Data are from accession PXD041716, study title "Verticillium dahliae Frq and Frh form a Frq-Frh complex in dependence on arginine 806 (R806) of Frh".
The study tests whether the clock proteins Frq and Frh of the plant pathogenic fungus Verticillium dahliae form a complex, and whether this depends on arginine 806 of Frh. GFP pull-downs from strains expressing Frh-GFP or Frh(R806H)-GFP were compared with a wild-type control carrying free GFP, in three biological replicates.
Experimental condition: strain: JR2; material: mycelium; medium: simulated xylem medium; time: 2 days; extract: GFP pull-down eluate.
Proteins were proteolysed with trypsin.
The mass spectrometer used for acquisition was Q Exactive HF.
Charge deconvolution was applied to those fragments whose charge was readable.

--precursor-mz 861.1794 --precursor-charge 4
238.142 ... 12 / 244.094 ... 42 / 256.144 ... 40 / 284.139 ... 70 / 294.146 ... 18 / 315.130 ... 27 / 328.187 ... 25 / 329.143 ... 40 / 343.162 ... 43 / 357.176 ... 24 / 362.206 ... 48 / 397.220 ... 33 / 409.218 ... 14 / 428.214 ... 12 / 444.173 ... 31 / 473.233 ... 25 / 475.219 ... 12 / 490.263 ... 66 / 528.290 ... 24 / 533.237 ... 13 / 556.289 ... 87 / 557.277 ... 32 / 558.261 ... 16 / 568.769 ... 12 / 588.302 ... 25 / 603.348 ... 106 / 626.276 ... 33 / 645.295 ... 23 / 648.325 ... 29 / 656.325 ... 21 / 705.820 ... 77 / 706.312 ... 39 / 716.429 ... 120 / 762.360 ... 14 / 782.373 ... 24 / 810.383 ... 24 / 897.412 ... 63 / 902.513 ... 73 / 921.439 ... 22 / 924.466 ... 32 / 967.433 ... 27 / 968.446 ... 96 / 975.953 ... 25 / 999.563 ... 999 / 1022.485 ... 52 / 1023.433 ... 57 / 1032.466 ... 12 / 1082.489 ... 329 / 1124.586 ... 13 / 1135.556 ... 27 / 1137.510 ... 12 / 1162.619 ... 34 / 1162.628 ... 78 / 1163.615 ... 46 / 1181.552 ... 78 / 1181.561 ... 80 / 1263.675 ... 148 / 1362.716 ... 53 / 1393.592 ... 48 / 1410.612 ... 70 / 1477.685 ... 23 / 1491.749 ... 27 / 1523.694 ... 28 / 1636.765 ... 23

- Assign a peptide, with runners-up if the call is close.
  ASLHFPEDANVNDILDQAEVTYPWLLQSGAK (prob. 99%)

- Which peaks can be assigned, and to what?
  [(999.56, "y9+"), (1082.49, "b10+"), (1263.68, "y11+"), (716.43, "y7+"), (603.35, "y6+"), (968.45, "b9+"), (556.29, "b5+"), (1181.56, "b11+"), (1162.63, "y10+"), (705.82, "b13++"), (902.51, "y8+"), (284.14, "internal PW"), (1410.61, "b13+"), (490.26, "y5+"), (897.41, "b8+"), (1393.59, "b13-NH3+"), (362.21, "y4+"), (343.16, "internal NDI"), (244.09, "internal DQ"), (256.14, "internal PW-CO"), (626.28, "internal PEDANV"), (444.17, "internal DQAE"), (1523.69, "b14+"), (315.13, "internal DQA"), (975.95, "b18++"), (473.23, "y5-NH3+"), (357.18, "internal LDQ"), (528.29, "a5+"), (782.37, "b7+"), (810.38, "b15-NH3++"), (409.22, "b4+"), (762.36, "b14++"), (533.24, "b10-NH3++"), (428.21, "internal LDQA")]

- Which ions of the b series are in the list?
  b4, b5, b7, b8, b9, b10, b11, b13, b14 and b18.

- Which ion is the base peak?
  Assignment for m/z 999.563: y9+, i.e. the last 9 residues (PWLLQSGAK), charge 1+.

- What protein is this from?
  ATP citrate synthase (VDGE_06973, A0A444SB98), residues 81 to 111; number of other genes with the same peptide: 1.

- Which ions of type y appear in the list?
  y4, y5, y6, y7, y8, y9, y10 and y11.